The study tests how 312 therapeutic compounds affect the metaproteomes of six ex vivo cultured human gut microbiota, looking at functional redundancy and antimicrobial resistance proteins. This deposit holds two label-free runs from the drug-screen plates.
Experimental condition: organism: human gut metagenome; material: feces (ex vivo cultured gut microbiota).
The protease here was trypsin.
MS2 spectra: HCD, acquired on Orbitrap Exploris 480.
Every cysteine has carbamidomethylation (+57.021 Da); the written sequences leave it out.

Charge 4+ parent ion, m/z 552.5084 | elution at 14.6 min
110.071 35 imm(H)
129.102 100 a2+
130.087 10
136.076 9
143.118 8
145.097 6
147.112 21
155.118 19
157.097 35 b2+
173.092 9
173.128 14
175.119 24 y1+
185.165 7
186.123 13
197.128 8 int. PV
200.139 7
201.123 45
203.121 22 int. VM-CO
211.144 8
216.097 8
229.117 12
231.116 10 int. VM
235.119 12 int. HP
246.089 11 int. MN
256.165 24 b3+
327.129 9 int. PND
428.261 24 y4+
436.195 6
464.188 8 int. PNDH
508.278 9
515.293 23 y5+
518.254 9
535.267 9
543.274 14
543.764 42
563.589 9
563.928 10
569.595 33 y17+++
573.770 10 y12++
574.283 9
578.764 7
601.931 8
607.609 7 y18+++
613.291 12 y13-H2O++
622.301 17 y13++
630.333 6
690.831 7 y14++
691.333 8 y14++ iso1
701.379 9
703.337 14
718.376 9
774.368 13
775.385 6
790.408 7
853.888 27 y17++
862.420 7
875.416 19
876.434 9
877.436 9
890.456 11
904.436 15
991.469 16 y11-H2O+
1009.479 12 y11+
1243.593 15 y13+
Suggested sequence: GVVMNPNDHPHGGGEGHSPVGR
Chance of being right: 99%
PTMs: none
Elemental formula: C91H139N33O30S
Calculated monoisotopic mass: 2206.0086 Da
Observed mass: 2206.004 Da
Residues whose order the peaks leave open: G1-V2, P6-D8, G12-H17, P19-G21